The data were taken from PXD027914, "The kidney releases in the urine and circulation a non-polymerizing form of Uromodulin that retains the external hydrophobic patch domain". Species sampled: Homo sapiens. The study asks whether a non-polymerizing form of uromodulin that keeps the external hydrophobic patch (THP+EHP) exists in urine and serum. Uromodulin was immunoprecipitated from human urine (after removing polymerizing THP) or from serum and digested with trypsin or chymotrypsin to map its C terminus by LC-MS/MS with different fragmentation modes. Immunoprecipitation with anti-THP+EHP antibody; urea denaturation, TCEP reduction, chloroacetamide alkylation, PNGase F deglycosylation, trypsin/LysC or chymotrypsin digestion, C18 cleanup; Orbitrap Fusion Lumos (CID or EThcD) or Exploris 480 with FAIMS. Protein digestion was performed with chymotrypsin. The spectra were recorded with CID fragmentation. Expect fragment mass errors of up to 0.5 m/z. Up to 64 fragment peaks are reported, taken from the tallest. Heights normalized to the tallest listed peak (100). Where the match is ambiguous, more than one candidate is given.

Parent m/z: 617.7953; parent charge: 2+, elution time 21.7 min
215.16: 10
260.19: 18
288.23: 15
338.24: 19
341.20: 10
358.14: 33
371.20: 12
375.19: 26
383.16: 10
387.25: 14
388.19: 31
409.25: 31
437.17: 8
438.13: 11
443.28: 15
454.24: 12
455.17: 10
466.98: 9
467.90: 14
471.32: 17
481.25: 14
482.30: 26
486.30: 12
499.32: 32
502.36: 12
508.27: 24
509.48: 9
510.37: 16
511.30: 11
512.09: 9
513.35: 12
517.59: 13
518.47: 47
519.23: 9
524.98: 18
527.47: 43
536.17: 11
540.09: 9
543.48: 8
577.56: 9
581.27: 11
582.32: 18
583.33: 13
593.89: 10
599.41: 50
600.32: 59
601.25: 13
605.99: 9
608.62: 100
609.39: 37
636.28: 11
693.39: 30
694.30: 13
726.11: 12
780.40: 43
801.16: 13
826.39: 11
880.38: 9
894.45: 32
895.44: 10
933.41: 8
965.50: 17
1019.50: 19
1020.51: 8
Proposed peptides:
1. GPDANSGQVARY (confident, 99%)
Chemical formula: C51H79N17O19
Calculated monoisotopic mass: 1233.5738 Da
Bonds covered: 9 of 11
Source protein: Collagen alpha-1(XVIII) chain (COL18A1, P39060)
Protein positions: 486-497
Observed mass: 1233.576 Da
Order not fixed by the main ion series: G1-D3
Ion assignments: y(2) (338.24); b(4) (341.20); y(3) (409.25); b(5)-18 (437.17); b(5)-17 (438.13); b(5) (455.17); y(4) (508.27); b(11)^2 (527.47); b(7)-18 (581.27); b(7)-17 (582.32); b(7) (599.41); p-18^2 (608.62); y(5) (636.28); y(6) (693.39); y(6) iso1 (694.30); y(7) (780.40); b(9) (826.39); b(10)-17 (880.38); y(8) (894.45); y(8) iso1 (895.44); y(9) (965.50)